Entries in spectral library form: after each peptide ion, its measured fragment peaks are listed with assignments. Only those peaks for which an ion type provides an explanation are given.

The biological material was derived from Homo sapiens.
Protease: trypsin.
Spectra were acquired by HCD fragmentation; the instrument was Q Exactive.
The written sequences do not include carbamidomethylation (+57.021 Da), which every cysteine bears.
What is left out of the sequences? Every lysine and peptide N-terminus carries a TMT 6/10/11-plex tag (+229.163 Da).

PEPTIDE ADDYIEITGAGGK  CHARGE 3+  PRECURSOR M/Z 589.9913
- 102.056   21 "immonium E"
- 136.076   14 "immonium Y"
- 141.066   1 "internal-TG-H2O"
- 159.077   12 "internal-TG"
- 187.144   2 "internal-IT-CO"
- 197.129   8 "internal-IT-H2O"
- 215.140   7 "internal-IT"
- 225.124   3 "internal-IE-H2O"
- 230.115   8 "internal-TGA"
- 230.171   25 "whole tag"
- 243.135   6 "internal-IE"
- 301.208   3 "b_1"
- 376.276   19 "y_1"
- 416.235   7 "b_2"
- 433.299   28 "y_2"
- 490.320   81 "y_3"
- 531.263   62 "b_3"
- 561.358   27 "y_4"
- 618.378   56 "y_5"
- 666.329   6 "a_4"
- 694.326   100 "b_4"
- 719.425   30 "y_6"
- 779.415   11 "a_5"
- 807.410   55 "b_5"
- 832.506   3 "y_7"
- 908.460   13 "a_6"
- 918.450   1 "b_6-H2O"
- 936.453   94 "b_6"
- 1049.528   2 "b_7"
How sure: almost certain, 99%